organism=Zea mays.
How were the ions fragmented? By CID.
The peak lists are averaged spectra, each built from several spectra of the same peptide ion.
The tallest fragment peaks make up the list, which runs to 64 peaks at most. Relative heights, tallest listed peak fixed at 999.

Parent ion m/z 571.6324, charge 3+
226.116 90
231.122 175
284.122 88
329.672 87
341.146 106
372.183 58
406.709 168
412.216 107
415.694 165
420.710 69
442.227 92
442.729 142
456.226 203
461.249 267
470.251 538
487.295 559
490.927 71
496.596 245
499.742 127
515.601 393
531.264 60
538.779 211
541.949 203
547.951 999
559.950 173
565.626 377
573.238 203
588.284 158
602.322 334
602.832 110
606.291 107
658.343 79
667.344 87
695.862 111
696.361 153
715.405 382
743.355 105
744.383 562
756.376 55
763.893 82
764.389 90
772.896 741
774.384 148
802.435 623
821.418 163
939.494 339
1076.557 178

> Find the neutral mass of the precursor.
1711.875 Da, found by subtracting 1.00728 from the m/z and multiplying the difference by 3.

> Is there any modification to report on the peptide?
No, there is none to report.

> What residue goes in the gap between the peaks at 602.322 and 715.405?
The peaks are 113.083 apart, matching leucine or isoleucine (L/I) with residue mass 113.084.

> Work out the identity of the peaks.
487.295 (y4); 602.322 (y5); 715.405 (y6); 802.435 (y7); 939.494 (y8); 470.251 (y8^2); 1076.557 (y9); 538.779 (y9^2); 602.832 (y10^2); 667.344 (y11^2); 695.862 (y12^2); 744.383 (y13^2); 496.596 (y13^3); 772.896 (y14^2); 515.601 (y14^3); 821.418 (y15^2); 547.951 (y15^3); 226.116 (b3); 774.384 (b8); 456.226 (b9^2); 499.742 (b10^2); 461.249 (y8-H2O^2); 658.343 (y11-H2O^2); 763.893 (y14-H2O^2); 764.389 (y14-NH3^2); 756.376 (b8-H2O); 565.626 (prec-H2O^3); 284.122 (int PGE); 341.146 (int GPGE); 412.216 (int PGEK); 696.361 (y12^2 M+1)

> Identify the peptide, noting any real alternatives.
APGPGEKHHSIDAQLR
Probability correct: 0.99